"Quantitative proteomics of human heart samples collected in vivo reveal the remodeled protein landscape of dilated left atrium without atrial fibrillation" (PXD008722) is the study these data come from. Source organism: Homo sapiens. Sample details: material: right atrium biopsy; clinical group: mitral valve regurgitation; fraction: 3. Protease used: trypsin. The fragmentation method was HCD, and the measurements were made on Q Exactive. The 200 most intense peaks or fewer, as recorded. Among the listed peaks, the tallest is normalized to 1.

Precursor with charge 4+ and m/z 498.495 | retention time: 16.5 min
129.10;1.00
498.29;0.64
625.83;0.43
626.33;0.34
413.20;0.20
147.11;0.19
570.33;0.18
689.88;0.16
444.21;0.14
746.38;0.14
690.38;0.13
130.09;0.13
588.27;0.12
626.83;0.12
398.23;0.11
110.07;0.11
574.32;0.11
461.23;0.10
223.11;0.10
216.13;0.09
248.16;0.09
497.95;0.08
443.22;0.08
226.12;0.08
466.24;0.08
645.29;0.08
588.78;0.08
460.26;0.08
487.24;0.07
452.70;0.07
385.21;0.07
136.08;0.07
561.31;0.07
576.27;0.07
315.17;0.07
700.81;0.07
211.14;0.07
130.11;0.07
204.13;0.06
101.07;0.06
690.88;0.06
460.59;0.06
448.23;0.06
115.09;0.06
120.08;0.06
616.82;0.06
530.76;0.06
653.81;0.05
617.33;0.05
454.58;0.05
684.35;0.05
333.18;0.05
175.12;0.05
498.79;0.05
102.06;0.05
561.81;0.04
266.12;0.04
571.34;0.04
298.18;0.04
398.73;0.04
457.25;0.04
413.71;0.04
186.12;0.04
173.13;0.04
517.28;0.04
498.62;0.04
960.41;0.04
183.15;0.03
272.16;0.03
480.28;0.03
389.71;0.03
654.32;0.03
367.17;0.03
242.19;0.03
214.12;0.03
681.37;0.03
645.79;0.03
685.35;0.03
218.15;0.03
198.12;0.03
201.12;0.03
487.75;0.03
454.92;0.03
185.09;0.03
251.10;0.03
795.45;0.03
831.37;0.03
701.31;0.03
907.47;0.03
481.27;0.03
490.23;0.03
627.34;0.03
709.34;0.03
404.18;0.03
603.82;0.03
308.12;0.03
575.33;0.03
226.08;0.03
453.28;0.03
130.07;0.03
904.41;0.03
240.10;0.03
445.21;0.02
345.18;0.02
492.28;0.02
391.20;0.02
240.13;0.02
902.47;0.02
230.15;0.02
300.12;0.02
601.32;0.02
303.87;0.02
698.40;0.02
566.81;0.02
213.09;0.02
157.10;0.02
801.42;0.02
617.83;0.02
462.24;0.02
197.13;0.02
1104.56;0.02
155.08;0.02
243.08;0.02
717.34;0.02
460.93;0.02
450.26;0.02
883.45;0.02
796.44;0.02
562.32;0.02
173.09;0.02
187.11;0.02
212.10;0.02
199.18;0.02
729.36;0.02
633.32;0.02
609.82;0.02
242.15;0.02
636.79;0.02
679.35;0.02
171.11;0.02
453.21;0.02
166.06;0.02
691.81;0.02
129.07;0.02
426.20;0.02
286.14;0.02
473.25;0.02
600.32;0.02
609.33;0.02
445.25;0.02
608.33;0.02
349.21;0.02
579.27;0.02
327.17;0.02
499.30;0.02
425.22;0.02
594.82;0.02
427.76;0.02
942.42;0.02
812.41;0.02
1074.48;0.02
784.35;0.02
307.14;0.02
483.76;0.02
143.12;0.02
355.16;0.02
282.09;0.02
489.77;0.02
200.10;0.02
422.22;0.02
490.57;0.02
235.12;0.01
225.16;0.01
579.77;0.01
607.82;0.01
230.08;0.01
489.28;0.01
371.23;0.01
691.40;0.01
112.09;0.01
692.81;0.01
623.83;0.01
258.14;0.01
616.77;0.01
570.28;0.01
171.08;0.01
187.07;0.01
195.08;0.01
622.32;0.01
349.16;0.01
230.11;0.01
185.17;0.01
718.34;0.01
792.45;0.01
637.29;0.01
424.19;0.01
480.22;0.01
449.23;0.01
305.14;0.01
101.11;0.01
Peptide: SKENPRNFSDNQLQEGK [high]
Modifications: none
Formula: C82H131N27O31
Calculated mass: 1989.9504 Da
Matched intensity: 31%
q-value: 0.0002
From protein: Transgelin-2 (TAGLN2, P37802)
Organism: Homo sapiens
Neutral mass: 1989.951 Da
Residues whose order the peaks leave open: S1-K2, P5-N7
Peak annotations:
ion	m/z
y(1)-18	129.10
y(1)	147.11
y(4)-17	444.21
y(1)-17	130.09
b(10)^2+	588.27
y(5)	574.32
y(4)	461.23
b(2)	216.13
y(4)-18	443.22
b(11)^2+	645.29
b(10)^2+ isotope	588.78
b(8)^2+	487.24
y(3)-18	315.17
b(12)-17^2+	700.81
y(1)-18 isotope	130.11
y(2)	204.13
immonium Q	101.07
immonium F	120.08
b(9)^2+	530.76
y(3)	333.18
immonium E	102.06
b(7)^2+	413.71
y(2)-18	186.12
b(11)^2+ isotope	645.79
b(2)-18	198.12
b(8)^2+ isotope	487.75
b(12)-17^2+ isotope	701.31
y(4)-17 isotope	445.21
b(3)	345.18
y(4) isotope	462.24
b(3)^2+	173.09
y(2)-17	187.11
b(10)-18^2+	579.27
b(3)-18	327.17
b(10)-18^2+ isotope	579.77
immonium R-17	112.09
b(4)^2+	230.11
immonium K	101.11